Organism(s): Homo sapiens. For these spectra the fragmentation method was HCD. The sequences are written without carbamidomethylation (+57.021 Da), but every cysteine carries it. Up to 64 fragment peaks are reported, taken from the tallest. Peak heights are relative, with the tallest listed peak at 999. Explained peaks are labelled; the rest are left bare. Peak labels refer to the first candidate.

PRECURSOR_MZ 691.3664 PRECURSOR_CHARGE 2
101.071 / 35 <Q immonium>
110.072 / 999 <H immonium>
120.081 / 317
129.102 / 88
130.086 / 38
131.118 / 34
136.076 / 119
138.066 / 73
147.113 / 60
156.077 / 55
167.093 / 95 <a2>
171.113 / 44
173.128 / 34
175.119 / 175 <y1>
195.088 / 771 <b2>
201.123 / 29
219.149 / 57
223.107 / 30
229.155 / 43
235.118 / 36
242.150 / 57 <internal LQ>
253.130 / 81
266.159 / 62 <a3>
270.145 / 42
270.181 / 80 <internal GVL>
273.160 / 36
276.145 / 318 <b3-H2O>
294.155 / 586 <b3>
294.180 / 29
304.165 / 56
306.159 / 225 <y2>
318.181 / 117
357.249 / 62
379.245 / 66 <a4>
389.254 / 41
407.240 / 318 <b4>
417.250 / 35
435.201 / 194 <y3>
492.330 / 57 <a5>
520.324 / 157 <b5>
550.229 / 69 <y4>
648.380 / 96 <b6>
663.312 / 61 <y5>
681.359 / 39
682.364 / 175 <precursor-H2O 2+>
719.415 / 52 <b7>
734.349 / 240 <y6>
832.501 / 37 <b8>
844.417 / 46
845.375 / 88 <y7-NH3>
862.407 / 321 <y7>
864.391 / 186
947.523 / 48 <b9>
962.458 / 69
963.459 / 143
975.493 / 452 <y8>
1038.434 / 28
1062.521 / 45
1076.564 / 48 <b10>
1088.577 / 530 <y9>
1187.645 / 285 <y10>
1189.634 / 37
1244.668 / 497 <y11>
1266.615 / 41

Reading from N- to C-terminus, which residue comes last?
Arginine (R)

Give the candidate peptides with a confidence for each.
HGVLLQALDEMR
ID confidence: very strong

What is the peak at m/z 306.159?
The ion y2 accounts for m/z 306.159: the last 2 residues (MR), charge 1+.

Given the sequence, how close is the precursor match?
The expected m/z is 691.3665, making the error -0.1 ppm.

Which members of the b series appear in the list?
b2, b3, b4, b5, b6, b7, b8, b9 and b10.

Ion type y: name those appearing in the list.
y1, y2, y3, y4, y5, y6, y7, y8, y9, y10 and y11.